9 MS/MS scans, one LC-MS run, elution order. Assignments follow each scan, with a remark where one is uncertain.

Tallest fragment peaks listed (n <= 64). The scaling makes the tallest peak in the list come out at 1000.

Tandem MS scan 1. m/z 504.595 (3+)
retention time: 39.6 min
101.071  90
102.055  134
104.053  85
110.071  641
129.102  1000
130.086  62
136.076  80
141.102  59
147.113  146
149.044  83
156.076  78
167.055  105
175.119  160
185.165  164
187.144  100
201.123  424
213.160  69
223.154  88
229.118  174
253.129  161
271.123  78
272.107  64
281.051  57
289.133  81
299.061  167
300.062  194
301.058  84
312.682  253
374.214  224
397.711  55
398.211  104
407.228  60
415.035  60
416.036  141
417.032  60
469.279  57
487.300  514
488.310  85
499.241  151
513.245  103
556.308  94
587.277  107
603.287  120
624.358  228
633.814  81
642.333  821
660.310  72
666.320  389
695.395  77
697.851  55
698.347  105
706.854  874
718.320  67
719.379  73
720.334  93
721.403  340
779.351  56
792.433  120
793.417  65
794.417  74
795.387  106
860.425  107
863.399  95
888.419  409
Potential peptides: {"VEGDRYPAHLQAR": "99%"}
Explained peaks: y12^2 706.85 | y11^2 642.33 | imm H 110.07 | y4 487.30 | a2 201.12 | b8 888.42 | y5^2 312.68 | y5 624.36 | y3 374.21 | b2 229.12 | y1 175.12 | imm E 102.06 | a8 860.43 | y12-NH3^2 698.35 | b9^2 513.25 | y9^2 556.31 | b6 720.33 | imm Q 101.07 | b11^2 633.81 | imm Y 136.08 | y6 695.40 | y12-H2O^2 697.85

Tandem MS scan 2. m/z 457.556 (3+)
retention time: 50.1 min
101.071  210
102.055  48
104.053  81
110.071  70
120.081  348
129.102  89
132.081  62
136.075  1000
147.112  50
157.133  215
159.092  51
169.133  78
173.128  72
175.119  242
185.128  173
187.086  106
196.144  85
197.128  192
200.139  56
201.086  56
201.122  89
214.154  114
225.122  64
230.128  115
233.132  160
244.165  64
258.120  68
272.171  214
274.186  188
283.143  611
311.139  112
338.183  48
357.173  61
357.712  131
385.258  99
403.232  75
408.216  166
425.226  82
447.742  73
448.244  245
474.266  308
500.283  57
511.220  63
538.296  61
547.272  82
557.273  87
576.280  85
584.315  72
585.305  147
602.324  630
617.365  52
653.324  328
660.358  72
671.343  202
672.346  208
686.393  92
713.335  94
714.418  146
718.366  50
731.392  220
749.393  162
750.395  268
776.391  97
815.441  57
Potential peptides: {"AWAESIHATC(cam)PK": "90%"}
Explained peaks: a2 230.13 | y6 713.34 | y1-H2O 129.10 | y10^2 557.27 | y5 576.28 | imm H 110.07 | b2 258.12 | y2 244.17 | y6^2 357.17 | imm W 159.09 | y1 147.11 | imm E 102.06
Probably co-isolated: YFQAEVR (2+, m/z 456.73): y1 175.12 | y2 274.19 | b2 311.14 | y3 403.23 | y4 474.27 | y5 602.32 | y6 749.39

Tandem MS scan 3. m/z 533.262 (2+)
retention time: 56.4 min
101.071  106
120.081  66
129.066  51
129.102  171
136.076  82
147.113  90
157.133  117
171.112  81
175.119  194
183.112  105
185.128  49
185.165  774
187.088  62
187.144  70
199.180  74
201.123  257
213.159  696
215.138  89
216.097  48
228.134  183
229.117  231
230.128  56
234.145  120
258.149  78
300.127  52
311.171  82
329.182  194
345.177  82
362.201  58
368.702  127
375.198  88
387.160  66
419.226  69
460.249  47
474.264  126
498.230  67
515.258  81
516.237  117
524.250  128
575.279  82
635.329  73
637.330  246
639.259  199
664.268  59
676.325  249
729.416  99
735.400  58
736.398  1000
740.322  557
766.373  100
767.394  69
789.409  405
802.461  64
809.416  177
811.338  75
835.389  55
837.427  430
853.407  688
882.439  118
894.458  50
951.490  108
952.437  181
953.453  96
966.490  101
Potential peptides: {"LDAEYVAER": "99%"}
Explained peaks: a2 201.12 | y5 637.33 | b2 229.12 | y1 175.12 | y8 952.44 | y4 474.26 | y6 766.37 | y3 375.20 | imm Y 136.08
Probably co-isolated: VLLTDTTM(ox)R (2+, m/z 533.29): b2 213.16 | y4 524.25 | y6 740.32 | y7 853.41 | y8 966.49

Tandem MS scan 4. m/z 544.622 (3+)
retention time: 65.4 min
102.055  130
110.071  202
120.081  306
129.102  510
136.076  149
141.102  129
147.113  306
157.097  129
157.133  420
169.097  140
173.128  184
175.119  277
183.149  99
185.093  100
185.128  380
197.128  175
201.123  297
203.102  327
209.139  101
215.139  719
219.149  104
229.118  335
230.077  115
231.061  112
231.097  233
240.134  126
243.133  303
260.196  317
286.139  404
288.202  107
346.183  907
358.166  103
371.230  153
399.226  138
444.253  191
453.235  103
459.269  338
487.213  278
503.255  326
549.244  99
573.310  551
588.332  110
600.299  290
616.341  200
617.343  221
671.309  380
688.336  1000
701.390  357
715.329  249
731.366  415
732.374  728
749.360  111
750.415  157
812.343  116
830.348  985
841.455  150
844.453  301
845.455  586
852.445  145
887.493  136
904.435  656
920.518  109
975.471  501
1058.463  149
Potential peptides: {"TEASLDDKAIVAAAEK": "60%", "something else": "40%"}
Explained peaks: y1-H2O 129.10 | y14^2 701.39 | a2 203.10 | y1 147.11 | b2 231.10 | imm E 102.06 | y6 588.33
Probably co-isolated: DGKGEIDDIDNLGNR (3+, m/z 544.26): y1 175.12 | y3 346.18 | y4 459.27 | b5 487.21 | y5 573.31 | b6 600.30 | y6 688.34 | b7 715.33 | b8 830.35 | b10 1058.46

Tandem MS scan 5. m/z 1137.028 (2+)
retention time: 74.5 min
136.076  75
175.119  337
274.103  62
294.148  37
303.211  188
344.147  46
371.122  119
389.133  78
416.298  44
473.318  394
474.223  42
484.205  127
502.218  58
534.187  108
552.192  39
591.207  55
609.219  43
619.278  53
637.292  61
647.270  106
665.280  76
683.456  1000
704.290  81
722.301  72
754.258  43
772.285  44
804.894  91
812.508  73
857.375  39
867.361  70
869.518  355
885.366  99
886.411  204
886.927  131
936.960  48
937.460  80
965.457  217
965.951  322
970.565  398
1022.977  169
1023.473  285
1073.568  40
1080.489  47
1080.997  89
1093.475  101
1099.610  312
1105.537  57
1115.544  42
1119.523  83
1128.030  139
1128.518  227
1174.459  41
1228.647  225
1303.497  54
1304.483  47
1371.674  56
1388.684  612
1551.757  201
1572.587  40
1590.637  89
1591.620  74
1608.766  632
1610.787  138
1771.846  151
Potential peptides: {"IDDGTYGYC(cam)EETGEPIGLKR": "99%"}
Explained peaks: y6 683.46 | y14 1608.77 | y12 1388.68 | y9 970.57 | y4 473.32 | y8 869.52 | y1 175.12 | y17^2+i 965.95 | y10 1099.61 | y18^2+i 1023.47 | precursor-NH3^2 1128.52 | y11 1228.65 | y17^2 965.46 | y15^2 886.41 | y13 1551.76 | y2 303.21 | y18^2 1022.98 | y15 1771.85 | precursor-H2O^2 1128.03 | b5-H2O 484.21 | b6-H2O 647.27 | b8 885.37 | y14^2 804.89 | y19^2+i 1081.00 | b7-H2O 704.29 | y16^2+i 937.46 | internal DDGT 389.13 | b6 665.28 | imm Y 136.08 | y7 812.51 | b7 722.30 | b8-H2O 867.36 | internal DGT 274.10 | b5 502.22 | y12-NH3 1371.67 | b11 1303.50 | y16^2 936.96 | y19^2 1080.49 | b3 344.15 | y3 416.30 | a5 474.22 | b10 1174.46 | b14-H2O 1572.59 | a8 857.38

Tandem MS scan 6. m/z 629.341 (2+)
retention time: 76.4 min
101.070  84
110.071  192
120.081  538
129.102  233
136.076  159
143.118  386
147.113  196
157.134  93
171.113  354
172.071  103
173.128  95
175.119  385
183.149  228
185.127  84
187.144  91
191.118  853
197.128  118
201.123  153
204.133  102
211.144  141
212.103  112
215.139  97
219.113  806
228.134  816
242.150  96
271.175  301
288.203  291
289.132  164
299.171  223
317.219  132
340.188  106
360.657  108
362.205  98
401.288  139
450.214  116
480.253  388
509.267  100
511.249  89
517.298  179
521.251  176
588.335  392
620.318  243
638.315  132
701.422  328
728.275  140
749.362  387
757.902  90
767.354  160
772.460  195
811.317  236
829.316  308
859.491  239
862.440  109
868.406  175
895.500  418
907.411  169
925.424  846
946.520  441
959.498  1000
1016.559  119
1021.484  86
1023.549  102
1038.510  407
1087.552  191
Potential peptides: {"AVGAPIEVAGM(ox)AR": "90%"}
Explained peaks: y9 959.50 | b3 228.13 | y9-CH4SO 895.50 | y9^2 480.25 | y7 749.36 | a2 143.12 | y1 175.12 | b2 171.11 | a4 271.18 | y6 620.32 | b4 299.17 | y11 1087.55 | y5 521.25 | y4 450.21 | y8 862.44 | internal PIE 340.19
Probably co-isolated: NTHGTGC(cam)TLSSALAAELGK (3+, m/z 629.98): y1 147.11 | y2 204.13 | y3 317.22 | y5 517.30 | y6 588.34 | y7 701.42 | b7 728.28 | y8 772.46 | y9 859.49 | y10 946.52

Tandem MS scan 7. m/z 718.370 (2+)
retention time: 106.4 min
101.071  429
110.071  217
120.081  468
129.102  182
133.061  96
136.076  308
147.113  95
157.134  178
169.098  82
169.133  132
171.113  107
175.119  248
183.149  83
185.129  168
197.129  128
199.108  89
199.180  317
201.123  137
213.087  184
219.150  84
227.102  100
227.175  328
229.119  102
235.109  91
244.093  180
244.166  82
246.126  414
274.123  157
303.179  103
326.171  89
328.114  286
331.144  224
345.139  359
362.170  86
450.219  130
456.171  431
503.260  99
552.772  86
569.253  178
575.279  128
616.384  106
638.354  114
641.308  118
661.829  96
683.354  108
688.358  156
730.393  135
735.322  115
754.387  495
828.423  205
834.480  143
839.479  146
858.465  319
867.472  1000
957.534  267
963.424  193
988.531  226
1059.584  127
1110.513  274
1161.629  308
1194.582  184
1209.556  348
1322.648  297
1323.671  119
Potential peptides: {"LIVFDIDEDTGAK": "99%"}
Explained peaks: imm F 120.08 | internal DTGA 345.14 | y11 1209.56 | b2 227.18 | a2 199.18 | y12 1322.65 | y10 1110.51 | y9 963.42 | y1-H2O 129.10 | y2-NH3 201.12 | y7 735.32 | y12^2 661.83 | y1 147.11 | internal VFD 362.17
Probably co-isolated: C(cam)IGFVGLLGADNAK (2+, m/z 717.88): b2 274.12 | b3 331.14 | y6 575.28 | y7 688.36 | y9 858.47 | y10 957.53 | b10 988.53 | y12 1161.63

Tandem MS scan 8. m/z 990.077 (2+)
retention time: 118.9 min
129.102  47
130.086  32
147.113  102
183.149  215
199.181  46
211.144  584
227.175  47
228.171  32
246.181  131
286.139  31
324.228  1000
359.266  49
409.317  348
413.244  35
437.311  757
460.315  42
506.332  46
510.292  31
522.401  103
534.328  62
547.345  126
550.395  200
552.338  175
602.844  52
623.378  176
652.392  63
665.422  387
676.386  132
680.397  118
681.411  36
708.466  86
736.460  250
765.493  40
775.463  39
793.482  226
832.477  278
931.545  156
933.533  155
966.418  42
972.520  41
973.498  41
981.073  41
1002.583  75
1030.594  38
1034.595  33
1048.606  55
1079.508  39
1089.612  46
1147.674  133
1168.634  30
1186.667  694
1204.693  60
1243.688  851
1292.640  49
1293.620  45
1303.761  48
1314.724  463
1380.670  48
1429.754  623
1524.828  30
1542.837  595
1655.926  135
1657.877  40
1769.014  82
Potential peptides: {"IPLILDAGPSAVGVESTIVK": "99%"}
Explained peaks: b3 324.23 | y13 1243.69 | b4 437.31 | y12 1186.67 | y15 1429.75 | y16 1542.84 | b2 211.14 | y14 1314.72 | b6 665.42 | a4 409.32 | y8 832.48 | b7 736.46 | b8 793.48 | a2 183.15 | b5 550.40 | internal PLILDA 623.38 | internal PLILD 552.34 | y9 931.55 | y19^2 933.53 | y17 1655.93 | b12 1147.67 | y6 676.39 | y2 246.18 | y5 547.35 | a5 522.40 | y1 147.11 | a7 708.47 | y18 1769.01 | y10 1002.58 | b13 1204.69 | b11 1048.61 | y3 359.27 | b14 1303.76 | y1-H2O 129.10 | internal LI 227.18 | y11 1089.61 | internal LI-CO 199.18 | y4 460.32 | precursor-H2O^2 981.07 | y7 775.46 | b11-H2O 1030.59 | y2-H2O 228.17 | y1-NH3 130.09 | internal GVE 286.14 | y16-H2O 1524.83

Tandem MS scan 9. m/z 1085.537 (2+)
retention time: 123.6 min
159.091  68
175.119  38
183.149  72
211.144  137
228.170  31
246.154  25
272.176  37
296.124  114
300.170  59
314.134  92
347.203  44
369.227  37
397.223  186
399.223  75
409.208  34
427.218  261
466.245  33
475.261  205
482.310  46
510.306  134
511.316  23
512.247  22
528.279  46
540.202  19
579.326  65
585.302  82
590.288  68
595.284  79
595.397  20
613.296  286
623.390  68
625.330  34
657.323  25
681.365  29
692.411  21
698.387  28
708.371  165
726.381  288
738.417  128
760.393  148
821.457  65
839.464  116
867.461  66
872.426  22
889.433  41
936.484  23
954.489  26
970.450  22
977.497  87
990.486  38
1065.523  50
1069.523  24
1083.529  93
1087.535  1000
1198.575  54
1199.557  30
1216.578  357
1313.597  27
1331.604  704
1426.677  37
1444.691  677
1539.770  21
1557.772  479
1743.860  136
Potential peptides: {"DTPLWLLDEPTEGLDGATAR": "99%"}
Explained peaks: y11 1087.54 | y13 1331.60 | y14 1444.69 | y15 1557.77 | y12 1216.58 | b6 726.38 | b5 613.30 | b4 427.22 | y5 475.26 | internal PLW 397.22 | b6-H2O 708.37 | y8 760.39 | internal PL 211.14 | y16 1743.86 | internal PLWL 510.31 | internal PLWLLD 738.42 | b7 839.46 | b3-H2O 296.12 | b9 1083.53 | b3 314.13 | y18^2 977.50 | a5 585.30 | b5-H2O 595.28 | a4 399.22 | internal PL-CO 183.15 | y6 590.29 | internal PLWLL 623.39 | imm W 159.09 | b7-H2O 821.46 | internal LW 300.17 | y12-H2O 1198.58 | b9-H2O 1065.52 | internal WLLD 528.28 | y3 347.20 | y9 889.43 | y10 990.49 | y1 175.12 | internal LW-CO 272.18 | y14-H2O 1426.68 | b4-H2O 409.21 | y12-NH3 1199.56 | a6 698.39 | y13-H2O 1313.60 | b8 954.49 | y2 246.15 | y11-H2O 1069.52 | b8-H2O 936.48 | y16^2 872.43 | y15-H2O 1539.77

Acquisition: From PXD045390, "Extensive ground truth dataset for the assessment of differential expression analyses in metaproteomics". Cleavage enzyme: trypsin. Measured on Orbitrap Exploris 480 (HCD).